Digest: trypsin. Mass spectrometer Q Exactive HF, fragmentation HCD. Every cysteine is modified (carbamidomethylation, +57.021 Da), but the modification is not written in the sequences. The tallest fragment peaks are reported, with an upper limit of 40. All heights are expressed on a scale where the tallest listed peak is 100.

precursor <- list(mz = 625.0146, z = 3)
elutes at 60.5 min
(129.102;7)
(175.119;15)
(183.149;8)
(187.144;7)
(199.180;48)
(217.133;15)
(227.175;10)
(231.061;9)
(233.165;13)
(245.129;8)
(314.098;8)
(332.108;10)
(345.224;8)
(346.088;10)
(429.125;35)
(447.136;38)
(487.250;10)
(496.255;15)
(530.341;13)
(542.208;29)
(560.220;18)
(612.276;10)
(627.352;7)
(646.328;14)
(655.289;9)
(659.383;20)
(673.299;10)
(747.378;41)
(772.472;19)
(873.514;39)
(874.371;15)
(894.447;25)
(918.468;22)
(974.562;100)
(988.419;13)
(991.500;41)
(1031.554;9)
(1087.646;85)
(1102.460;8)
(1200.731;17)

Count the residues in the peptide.
It has 16 residues.

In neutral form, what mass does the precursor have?
1872.022 Da; that is (m/z − 1.00728) times 3.

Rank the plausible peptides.
ILDDDTIITTLENLKR
Chance of being right: 99%

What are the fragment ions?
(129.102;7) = n/a
(175.119;15) = y(1)
(183.149;8) = n/a
(187.144;7) = n/a
(199.180;48) = a(2)
(217.133;15) = n/a
(227.175;10) = b(2)
(231.061;9) = int. DD
(233.165;13) = n/a
(245.129;8) = n/a
(314.098;8) = int. DDT-H2O
(332.108;10) = int. DDT
(345.224;8) = n/a
(346.088;10) = int. DDD
(429.125;35) = n/a
(447.136;38) = int. DDDT
(487.250;10) = n/a
(496.255;15) = n/a
(530.341;13) = y(4)
(542.208;29) = n/a
(560.220;18) = n/a
(612.276;10) = n/a
(627.352;7) = n/a
(646.328;14) = n/a
(655.289;9) = b(6)-H2O
(659.383;20) = y(5)
(673.299;10) = b(6)
(747.378;41) = n/a
(772.472;19) = y(6)
(873.514;39) = y(7)
(874.371;15) = n/a
(894.447;25) = n/a
(918.468;22) = n/a
(974.562;100) = y(8)
(988.419;13) = n/a
(991.500;41) = n/a
(1031.554;9) = n/a
(1087.646;85) = y(9)
(1102.460;8) = n/a
(1200.731;17) = y(10)

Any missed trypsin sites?
It contains 1, located after K15.

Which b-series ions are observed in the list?
b2 and b6.

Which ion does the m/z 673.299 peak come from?
m/z 673.299 represents b(6), namely the first 6 residues (ILDDDT), charge 1+.

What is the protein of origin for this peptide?
Cytoplasmic dynein 1 heavy chain 1 (DYNC1H1, Q14204), residues 3760 to 3775.